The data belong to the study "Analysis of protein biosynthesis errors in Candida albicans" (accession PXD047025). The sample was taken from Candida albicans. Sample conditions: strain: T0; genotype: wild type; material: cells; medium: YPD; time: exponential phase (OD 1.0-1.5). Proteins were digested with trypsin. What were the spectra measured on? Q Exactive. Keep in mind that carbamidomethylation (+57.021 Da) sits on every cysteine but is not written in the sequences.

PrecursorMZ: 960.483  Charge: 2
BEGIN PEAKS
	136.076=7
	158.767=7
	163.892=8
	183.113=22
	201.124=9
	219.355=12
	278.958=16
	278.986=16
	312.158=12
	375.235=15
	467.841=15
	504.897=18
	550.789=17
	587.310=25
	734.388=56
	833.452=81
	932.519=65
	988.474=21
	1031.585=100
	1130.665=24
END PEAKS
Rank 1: DLTEDDTVVVVFPDSIR (0.90)
Intensity explained: 71%; Taxon: Candida albicans; Measured neutral mass: 1918.951 Da; Residues whose order the peaks leave open: D1-T7, P13-D14, S15-R17
Peak labels: 1031.585 -> y9; 833.452 -> y7; 932.519 -> y8; 734.388 -> y6; 587.310 -> y5; 1130.665 -> y10; 375.235 -> y3; 312.158 -> b3-H2O; 201.124 -> a2